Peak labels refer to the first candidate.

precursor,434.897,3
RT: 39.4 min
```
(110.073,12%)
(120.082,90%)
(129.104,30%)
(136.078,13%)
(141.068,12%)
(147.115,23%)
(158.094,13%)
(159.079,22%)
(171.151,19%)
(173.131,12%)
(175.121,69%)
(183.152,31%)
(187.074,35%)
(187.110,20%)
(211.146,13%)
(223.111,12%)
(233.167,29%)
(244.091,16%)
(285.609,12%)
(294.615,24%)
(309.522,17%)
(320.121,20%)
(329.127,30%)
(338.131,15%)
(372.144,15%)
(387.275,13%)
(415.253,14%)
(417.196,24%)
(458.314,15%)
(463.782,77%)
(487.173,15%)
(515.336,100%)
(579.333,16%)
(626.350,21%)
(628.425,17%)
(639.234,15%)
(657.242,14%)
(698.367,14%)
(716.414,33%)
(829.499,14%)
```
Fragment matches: 175.121 y(1), 387.275 y(3), 458.314 y(4), 515.336 y(5), 628.425 y(6), 372.144 b(3), 487.173 b(4), 244.091 b(4)++, 294.615 b(5)++, 338.131 b(6)++, 158.094 y(1)-NH3, 285.609 b(5)-H2O++, 657.242 b(6)-H2O, 329.127 b(6)-H2O++, 110.073 imm H
Match: HN[-17.0265]HDTSLGAVLR (likely, 70%); other (long shot, 30%)
Measured neutral mass: 1301.669 Da

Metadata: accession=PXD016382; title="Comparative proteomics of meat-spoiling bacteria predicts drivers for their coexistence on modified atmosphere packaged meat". Conditions of this sample: material: bacterial cells; medium: meat simulation medium; time: exponential growth phase. Proteins were proteolysed with trypsin. MS2 spectra: HCD, acquired on Q Exactive HF-X.